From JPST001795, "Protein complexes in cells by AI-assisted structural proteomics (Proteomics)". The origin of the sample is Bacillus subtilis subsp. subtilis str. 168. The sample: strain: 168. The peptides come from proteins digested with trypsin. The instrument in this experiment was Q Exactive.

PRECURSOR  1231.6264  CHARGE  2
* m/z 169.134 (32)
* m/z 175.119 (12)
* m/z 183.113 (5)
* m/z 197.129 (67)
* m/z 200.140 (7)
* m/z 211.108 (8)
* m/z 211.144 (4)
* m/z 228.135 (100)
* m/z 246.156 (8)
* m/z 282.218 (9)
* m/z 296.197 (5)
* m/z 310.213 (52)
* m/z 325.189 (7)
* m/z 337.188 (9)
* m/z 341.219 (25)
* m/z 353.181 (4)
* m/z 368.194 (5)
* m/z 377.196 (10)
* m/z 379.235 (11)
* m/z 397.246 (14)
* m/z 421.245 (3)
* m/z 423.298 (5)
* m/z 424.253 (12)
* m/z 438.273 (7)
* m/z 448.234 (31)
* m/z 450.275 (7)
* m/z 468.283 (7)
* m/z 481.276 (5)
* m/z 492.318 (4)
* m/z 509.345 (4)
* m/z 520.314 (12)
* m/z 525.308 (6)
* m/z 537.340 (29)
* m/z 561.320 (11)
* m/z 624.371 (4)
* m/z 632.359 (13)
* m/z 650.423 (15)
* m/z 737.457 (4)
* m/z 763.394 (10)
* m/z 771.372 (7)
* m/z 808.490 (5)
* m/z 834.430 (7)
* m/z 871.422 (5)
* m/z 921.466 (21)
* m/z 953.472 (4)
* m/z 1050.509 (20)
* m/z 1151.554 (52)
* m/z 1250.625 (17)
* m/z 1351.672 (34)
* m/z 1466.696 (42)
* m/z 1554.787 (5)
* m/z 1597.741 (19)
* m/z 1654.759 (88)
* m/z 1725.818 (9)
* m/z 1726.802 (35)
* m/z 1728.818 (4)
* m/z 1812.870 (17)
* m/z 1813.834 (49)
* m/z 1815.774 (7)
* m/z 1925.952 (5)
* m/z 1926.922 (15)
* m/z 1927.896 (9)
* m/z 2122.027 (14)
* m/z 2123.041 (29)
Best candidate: LNIPVISAGMDTVTESAMAIAMAR
Match probability: 0.99
Molecular formula: C104H180N28O34S3
Calculated monoisotopic mass: 2461.2379 Da
Share of listed intensity explained: 78%
Bonds covered: 22 of 23
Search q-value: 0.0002
Protein match: Inosine-5'-monophosphate dehydrogenase (guaB, P21879)
Location: 42-65
Protein's organism: Bacillus subtilis
Neutral mass: 2461.238 Da
Stretches of unproven order: L1-N2
Peak labels: internal PV-CO at 169.13; y1 at 175.12; internal PV at 197.13; a2 at 200.14; b2-NH3 at 211.11; internal IP at 211.14; b2 at 228.14; y2 at 246.16; internal IPV at 310.21; internal NIP at 325.19; b3 at 341.22; y3 at 377.20; internal PVIS at 397.25; b4-NH3 at 421.25; internal IPVI at 423.30; internal NIPV at 424.25; b4 at 438.27; y4 at 448.23; internal PVISA at 468.28; a5 at 509.35; b5-NH3 at 520.31; b5 at 537.34; y5 at 561.32; y6 at 632.36; b6 at 650.42; b7 at 737.46; y7 at 763.39; b8 at 808.49; y8 at 834.43; y9 at 921.47; y10 at 1050.51; y11 at 1151.55; y12 at 1250.63; y13 at 1351.67; y14 at 1466.70; y15 at 1597.74; y16 at 1654.76; y21 at 2122.03; y21 isotope at 2123.04